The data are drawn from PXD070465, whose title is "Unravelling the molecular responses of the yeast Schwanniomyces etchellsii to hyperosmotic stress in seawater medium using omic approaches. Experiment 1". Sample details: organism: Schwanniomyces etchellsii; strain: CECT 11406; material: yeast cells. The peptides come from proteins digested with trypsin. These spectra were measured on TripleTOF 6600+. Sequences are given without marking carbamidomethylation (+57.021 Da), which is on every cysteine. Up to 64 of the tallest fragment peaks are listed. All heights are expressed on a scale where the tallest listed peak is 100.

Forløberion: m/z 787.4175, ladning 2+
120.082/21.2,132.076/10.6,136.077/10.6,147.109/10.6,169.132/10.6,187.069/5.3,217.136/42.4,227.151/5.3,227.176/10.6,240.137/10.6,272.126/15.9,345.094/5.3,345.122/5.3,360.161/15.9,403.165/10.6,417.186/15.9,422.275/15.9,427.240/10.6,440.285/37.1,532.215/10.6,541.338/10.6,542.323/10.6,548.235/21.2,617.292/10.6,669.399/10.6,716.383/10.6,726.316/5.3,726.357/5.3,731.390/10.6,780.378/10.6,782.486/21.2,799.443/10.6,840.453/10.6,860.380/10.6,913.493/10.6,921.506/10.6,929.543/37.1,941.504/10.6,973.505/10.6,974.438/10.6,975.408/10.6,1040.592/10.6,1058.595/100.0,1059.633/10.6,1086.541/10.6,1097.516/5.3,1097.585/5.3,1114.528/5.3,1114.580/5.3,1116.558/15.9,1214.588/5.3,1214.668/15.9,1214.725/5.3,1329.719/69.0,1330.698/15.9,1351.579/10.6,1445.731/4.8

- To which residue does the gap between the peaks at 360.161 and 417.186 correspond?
  A residue mass of 57.021, that of glycine (G), matches the observed gap of 57.025.

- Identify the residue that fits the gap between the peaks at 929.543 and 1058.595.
  The match is glutamate (E): gap 129.052, residue mass 129.043.

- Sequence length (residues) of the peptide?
  14 amino acid residues.

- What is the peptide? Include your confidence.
  MIDGVEFIQTPPVK
Confidence: confident
Not ruled out: nothing close

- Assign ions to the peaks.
  - 440.285: y4+
- 541.338: y5+
- 669.399: y6+
- 782.486: y7+
- 929.543: y8+
- 1058.595: y9+
- 1214.668: y11+
- 1329.719: y12+
- 360.161: b3+
- 417.186: b4+
- 1040.592: y9-H2O+
- 1116.558: b10-H2O+
- 1214.588: b11-NH3+
- 217.136: a2+
- 272.126: internal DGV
- 120.082: F immonium

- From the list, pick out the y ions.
  y4, y5, y6, y7, y8, y9, y11 and y12.

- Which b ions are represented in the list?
  b3 and b4.

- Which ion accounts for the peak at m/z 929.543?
  Peak m/z 929.543 -> y8+: the last 8 residues (FIQTPPVK), charge 1+.

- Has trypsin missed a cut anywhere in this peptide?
  The peptide contains none.